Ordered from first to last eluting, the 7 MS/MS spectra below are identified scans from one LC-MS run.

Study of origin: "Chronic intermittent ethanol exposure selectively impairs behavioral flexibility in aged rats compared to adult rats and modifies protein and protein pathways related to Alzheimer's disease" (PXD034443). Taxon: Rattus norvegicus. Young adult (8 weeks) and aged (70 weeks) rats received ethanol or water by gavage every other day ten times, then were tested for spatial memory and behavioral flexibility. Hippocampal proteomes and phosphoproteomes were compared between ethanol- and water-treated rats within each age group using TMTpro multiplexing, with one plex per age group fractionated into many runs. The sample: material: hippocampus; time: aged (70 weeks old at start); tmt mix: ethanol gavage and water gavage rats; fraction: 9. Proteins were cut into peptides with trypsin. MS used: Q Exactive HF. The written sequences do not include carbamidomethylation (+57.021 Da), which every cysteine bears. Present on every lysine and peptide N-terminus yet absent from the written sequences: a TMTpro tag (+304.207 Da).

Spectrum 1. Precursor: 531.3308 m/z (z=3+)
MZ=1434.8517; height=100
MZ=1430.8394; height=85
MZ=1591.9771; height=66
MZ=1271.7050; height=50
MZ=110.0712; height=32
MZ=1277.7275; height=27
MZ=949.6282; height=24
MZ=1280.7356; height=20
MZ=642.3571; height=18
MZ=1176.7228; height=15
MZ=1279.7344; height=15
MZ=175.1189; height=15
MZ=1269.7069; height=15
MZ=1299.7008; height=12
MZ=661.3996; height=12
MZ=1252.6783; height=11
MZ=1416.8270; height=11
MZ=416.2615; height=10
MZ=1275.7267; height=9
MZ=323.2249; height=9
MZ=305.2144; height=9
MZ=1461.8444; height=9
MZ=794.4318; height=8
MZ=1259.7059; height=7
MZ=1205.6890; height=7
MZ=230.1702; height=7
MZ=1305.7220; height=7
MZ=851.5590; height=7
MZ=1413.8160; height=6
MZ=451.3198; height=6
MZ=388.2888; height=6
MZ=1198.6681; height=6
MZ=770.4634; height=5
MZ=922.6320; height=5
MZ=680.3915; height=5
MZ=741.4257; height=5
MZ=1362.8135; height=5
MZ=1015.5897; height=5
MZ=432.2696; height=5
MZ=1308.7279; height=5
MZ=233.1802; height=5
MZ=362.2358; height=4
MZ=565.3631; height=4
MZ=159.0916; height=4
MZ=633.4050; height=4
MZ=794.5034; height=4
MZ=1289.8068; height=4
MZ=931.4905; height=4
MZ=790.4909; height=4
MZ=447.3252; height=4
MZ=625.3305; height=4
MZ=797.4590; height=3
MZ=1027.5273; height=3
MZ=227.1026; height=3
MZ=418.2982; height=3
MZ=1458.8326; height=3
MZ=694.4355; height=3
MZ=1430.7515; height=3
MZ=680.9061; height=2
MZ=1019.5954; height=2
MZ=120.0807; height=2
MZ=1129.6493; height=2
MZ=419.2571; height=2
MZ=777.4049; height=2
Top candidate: NKVPELQR (prob. 0.90)
Peak assignments:
  1591.9771 precursor
  642.3571 y5
  1176.7228 b5
  175.1189 y1
  416.2615 y3
  305.2144 tag ion
  851.5590 b2
  922.6320 a3
  741.4257 y6
  1289.8068 b6
  625.3305 y5-NH3
  419.2571 b1
Likely co-fragmented peptide: GIWHNDNK/3 at m/z 531.30, with y1 451.3198, y2 565.3631, b3 661.3996, y3 680.3915, y4 794.4318, y5 931.4905, b6 1027.5273

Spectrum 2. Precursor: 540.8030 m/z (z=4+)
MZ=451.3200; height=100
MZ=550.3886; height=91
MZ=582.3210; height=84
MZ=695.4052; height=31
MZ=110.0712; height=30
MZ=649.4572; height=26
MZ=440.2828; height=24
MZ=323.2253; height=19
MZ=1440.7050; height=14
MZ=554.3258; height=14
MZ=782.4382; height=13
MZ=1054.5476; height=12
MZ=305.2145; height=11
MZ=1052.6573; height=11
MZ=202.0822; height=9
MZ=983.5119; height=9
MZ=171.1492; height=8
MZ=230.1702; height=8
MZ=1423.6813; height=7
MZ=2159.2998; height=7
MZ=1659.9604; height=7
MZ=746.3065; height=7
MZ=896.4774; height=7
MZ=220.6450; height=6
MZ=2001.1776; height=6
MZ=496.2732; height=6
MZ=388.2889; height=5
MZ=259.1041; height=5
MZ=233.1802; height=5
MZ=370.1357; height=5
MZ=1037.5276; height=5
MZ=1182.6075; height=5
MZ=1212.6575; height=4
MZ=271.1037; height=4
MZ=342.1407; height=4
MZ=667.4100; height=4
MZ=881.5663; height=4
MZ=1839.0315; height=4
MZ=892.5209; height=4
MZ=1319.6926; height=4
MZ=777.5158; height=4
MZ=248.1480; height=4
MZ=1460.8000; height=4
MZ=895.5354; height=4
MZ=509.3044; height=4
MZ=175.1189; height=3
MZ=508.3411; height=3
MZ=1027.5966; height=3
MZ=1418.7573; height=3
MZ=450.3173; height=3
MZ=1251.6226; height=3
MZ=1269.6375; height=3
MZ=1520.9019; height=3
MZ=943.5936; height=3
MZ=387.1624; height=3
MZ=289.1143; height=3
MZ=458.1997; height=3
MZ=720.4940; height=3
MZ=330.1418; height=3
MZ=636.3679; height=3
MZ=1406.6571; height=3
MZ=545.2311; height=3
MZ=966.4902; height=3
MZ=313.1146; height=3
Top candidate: NYISNSAQSNGAVVK (prob. 0.99)
Peak assignments:
  451.3200 y1
  550.3886 y2
  582.3210 b2
  695.4052 b3
  649.4572 y3
  1440.7050 b11
  554.3258 a2
  782.4382 b4
  1054.5476 b7
  305.2145 tag ion
  202.0822 internal SN
  983.5119 b6
  1423.6813 b11-NH3
  896.4774 b5
  259.1041 internal SNG
  1037.5276 b7-NH3
  1182.6075 b8
  271.1037 internal SNS-H2O
  667.4100 a3
  777.5158 y5
  1251.6226 b9-H2O
  1269.6375 b9
  387.1624 internal QSNG
  289.1143 internal SNS
  720.4940 y4
  330.1418 internal QSN
  966.4902 b6-NH3

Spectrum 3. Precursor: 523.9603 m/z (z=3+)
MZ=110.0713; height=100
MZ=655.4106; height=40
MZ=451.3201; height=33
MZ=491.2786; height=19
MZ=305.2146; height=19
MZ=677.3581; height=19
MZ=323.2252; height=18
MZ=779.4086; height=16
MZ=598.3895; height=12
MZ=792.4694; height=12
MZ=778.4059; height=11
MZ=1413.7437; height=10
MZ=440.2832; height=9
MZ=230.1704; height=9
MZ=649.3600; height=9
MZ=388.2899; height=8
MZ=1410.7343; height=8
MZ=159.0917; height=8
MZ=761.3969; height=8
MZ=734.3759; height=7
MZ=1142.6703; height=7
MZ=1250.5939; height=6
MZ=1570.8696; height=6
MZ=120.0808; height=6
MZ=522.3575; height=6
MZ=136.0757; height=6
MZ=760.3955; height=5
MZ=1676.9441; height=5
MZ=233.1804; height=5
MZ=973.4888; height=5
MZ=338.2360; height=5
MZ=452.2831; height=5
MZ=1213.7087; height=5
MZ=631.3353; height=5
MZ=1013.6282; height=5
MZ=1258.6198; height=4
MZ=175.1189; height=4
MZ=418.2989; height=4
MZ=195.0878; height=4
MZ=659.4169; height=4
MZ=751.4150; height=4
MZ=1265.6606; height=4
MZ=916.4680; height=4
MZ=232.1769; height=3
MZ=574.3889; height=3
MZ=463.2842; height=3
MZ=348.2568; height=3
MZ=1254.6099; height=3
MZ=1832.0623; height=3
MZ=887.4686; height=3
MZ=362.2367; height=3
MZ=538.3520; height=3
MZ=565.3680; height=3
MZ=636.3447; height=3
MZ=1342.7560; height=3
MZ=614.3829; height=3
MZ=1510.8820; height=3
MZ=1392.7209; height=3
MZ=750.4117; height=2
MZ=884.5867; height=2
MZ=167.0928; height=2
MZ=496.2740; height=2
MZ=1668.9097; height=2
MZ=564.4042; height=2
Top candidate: GEWTHGFK (prob. 0.99)
Peak assignments:
  110.0713 Imm-H
  655.4106 y3
  451.3201 y1
  491.2786 b2
  305.2146 tag ion
  677.3581 b3
  598.3895 y2
  792.4694 y4
  778.4059 b4
  649.3600 a3
  159.0917 Imm-W
  120.0808 Imm-F
  760.3955 b4-H2O
  195.0878 internal HG
  463.2842 a2
  362.2367 b1
  750.4117 a4
  167.0928 internal HG-CO

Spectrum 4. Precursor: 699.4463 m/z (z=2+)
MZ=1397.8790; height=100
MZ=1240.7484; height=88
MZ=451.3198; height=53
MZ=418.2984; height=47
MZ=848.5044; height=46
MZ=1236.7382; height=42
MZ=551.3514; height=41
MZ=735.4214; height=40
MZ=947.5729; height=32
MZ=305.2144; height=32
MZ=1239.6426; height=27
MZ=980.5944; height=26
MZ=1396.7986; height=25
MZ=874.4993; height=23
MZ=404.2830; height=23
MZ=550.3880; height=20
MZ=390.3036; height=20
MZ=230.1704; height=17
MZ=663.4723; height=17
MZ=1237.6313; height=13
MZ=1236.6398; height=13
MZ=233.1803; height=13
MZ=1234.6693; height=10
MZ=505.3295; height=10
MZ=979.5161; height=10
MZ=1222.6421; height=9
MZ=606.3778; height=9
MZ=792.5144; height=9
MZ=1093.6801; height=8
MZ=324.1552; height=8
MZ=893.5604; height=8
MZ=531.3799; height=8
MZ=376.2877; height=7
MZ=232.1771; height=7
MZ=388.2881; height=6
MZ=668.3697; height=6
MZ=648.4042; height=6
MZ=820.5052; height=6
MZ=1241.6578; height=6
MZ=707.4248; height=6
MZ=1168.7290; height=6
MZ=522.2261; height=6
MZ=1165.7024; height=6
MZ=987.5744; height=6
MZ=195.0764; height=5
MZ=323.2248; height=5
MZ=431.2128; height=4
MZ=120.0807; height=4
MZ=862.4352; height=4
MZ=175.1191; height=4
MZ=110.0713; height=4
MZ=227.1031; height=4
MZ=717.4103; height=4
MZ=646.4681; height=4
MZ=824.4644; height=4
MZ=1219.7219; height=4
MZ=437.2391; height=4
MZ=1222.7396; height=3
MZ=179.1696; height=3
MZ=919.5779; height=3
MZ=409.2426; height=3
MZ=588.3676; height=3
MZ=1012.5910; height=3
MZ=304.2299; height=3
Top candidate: ISTELVK (prob. 0.99)
Peak assignments:
  1397.8790 precursor
  451.3198 y1
  418.2984 b1
  848.5044 b5
  735.4214 b4
  947.5729 b6
  305.2144 tag ion
  980.5944 y6
  550.3880 y2
  390.3036 a1
  663.4723 y3
  505.3295 b2
  606.3778 b3
  792.5144 y4
  893.5604 y5
  820.5052 a5
  707.4248 a4
  431.2128 internal STEL
  717.4103 b4-H2O
  919.5779 a6
  588.3676 b3-H2O

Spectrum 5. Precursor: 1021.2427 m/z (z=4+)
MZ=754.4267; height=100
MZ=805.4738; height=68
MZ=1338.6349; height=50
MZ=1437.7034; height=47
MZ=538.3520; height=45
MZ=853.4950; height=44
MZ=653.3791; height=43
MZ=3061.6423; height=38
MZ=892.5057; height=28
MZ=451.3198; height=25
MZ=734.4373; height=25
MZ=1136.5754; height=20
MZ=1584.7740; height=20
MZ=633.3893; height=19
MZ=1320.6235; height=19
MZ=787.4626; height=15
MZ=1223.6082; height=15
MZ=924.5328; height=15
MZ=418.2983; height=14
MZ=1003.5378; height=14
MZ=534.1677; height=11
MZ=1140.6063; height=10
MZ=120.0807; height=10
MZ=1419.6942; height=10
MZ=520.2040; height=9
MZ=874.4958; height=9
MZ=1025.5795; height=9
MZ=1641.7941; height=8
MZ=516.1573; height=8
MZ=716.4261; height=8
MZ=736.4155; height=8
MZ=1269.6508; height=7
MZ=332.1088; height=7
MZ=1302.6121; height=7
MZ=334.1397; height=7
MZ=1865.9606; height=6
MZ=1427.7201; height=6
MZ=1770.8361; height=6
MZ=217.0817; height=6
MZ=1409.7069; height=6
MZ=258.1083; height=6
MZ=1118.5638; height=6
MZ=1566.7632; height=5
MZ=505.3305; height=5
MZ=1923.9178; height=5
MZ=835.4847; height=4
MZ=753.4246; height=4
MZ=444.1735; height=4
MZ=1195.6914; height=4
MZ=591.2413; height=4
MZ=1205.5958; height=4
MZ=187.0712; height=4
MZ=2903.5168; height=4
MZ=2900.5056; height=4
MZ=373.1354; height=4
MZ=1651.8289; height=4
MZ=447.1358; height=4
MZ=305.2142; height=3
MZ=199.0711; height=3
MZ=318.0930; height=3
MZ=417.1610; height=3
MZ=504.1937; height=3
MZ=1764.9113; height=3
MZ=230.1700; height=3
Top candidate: LSQTASEDSDVFGEADAIQNNGTSAEDTAVTDSK (prob. 0.99)
Peak assignments:
  754.4267 y4
  805.4738 b5
  1338.6349 b10
  1437.7034 b11
  538.3520 y2
  853.4950 y5
  653.3791 y3
  892.5057 b6
  451.3198 y1
  734.4373 b4
  1136.5754 b8
  1584.7740 b12
  633.3893 b3
  1320.6235 b10-H2O
  787.4626 b5-H2O
  1223.6082 b9
  924.5328 y6
  418.2983 b1
  1003.5378 b7-H2O
  1140.6063 y8
  120.0807 Imm-F
  1419.6942 b11-H2O
  874.4958 b6-H2O
  1025.5795 y7
  1641.7941 b13
  716.4261 b4-H2O
  736.4155 y4-H2O
  1269.6508 y9
  332.1088 internal SED
  334.1397 internal FGE
  1427.7201 y11
  1770.8361 b14
  217.0817 internal SE
  1409.7069 y11-H2O
  258.1083 internal GEA
  1118.5638 b8-H2O
  1566.7632 b12-H2O
  505.3305 b2
  1923.9178 y16-H2O
  835.4847 y5-H2O
  1205.5958 b9-H2O
  187.0712 internal GE
  373.1354 internal GEAD
  447.1358 internal EDSD
  305.2142 tag ion
  199.0711 internal SE-H2O
  318.0930 internal DSD
  417.1610 internal DSDV

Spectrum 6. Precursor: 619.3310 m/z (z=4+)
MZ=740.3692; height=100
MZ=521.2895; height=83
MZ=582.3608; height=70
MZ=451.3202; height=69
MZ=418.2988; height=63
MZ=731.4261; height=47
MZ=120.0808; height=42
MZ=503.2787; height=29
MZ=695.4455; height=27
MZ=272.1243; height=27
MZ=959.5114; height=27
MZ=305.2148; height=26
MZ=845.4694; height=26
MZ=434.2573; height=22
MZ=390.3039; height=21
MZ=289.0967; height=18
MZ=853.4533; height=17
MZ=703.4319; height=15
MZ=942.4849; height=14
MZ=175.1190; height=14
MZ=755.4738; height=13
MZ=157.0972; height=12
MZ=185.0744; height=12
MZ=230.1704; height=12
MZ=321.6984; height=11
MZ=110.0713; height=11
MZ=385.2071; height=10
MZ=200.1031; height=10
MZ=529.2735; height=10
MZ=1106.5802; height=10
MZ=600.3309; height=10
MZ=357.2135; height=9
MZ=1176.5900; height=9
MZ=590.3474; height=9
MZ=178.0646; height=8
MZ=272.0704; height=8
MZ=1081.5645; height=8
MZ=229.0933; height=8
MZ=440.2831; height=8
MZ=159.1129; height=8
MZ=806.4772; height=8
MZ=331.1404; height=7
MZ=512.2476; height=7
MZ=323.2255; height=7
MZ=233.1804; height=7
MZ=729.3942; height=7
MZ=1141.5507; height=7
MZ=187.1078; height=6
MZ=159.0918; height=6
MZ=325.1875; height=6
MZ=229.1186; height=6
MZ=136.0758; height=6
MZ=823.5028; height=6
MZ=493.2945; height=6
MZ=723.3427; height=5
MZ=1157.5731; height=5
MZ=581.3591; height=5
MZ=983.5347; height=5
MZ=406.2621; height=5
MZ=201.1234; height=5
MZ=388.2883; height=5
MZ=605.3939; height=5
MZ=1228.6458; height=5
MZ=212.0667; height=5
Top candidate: ESPLNNFSVAQCQLMK (prob. 0.99)
Peak assignments:
  521.2895 b2
  582.3608 y2
  451.3202 y1
  731.4261 b4
  120.0808 Imm-F
  503.2787 b2-H2O
  695.4455 y3
  959.5114 b6
  305.2148 tag ion
  845.4694 b5
  434.2573 b1
  289.0967 internal QC
  703.4319 a4
  942.4849 b6-NH3
  200.1031 internal AQ
  1106.5802 b7
  600.3309 b3-H2O
  1176.5900 b8-NH3
  590.3474 a3
  229.0933 internal NN
  159.1129 internal SV-CO
  806.4772 y4-NH3
  187.1078 internal SV
  325.1875 internal PLN
  823.5028 y4
  493.2945 a2
  983.5347 y5
  406.2621 a1

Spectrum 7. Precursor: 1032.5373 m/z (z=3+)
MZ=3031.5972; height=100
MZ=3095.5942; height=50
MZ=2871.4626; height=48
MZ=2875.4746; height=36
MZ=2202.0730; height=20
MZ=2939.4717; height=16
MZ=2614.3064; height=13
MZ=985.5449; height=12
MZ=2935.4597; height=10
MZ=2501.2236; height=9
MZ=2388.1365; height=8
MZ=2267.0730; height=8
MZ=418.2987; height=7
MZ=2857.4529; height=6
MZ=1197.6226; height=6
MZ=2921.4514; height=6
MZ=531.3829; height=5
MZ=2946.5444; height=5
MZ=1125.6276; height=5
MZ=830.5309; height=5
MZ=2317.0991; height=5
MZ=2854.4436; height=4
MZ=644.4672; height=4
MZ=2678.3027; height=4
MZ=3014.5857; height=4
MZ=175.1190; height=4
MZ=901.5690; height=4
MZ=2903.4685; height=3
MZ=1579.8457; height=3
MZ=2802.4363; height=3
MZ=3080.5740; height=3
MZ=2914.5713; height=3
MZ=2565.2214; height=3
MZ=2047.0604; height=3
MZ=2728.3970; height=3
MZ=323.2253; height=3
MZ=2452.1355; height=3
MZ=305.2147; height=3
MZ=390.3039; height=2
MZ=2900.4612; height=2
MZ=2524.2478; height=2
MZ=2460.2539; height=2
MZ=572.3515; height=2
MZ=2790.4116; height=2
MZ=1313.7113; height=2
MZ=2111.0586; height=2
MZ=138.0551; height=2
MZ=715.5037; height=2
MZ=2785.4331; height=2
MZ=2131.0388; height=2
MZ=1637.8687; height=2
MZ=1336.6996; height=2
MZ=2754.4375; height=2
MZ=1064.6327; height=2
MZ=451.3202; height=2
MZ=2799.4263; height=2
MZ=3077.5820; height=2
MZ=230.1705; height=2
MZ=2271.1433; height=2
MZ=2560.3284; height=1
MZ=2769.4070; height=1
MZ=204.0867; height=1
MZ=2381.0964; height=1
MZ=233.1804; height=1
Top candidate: LLLADAYSGCM(+15.99)AGVRPDNVAEVVAGAR (prob. 0.90)
Peak assignments:
  3095.5942 precursor
  2202.0730 y22-CH4SO
  2614.3064 y26-CH4SO
  985.5449 y10
  2501.2236 y25-CH4SO
  2388.1365 y24-CH4SO
  418.2987 b1
  1197.6226 y12
  531.3829 b2
  830.5309 b5
  2317.0991 y23-CH4SO
  644.4672 b3
  2678.3027 y26
  175.1190 y1
  901.5690 b6
  2903.4685 b26-H2O
  2565.2214 y25
  2047.0604 b17-CH4SO
  2452.1355 y24
  305.2147 tag ion
  390.3039 a1
  2524.2478 b21
  2460.2539 b21-CH4SO
  572.3515 y6
  2111.0586 b17
  715.5037 b4
  2131.0388 y21-CH4SO
  1336.6996 y13-NH3
  1064.6327 b7
  2381.0964 y23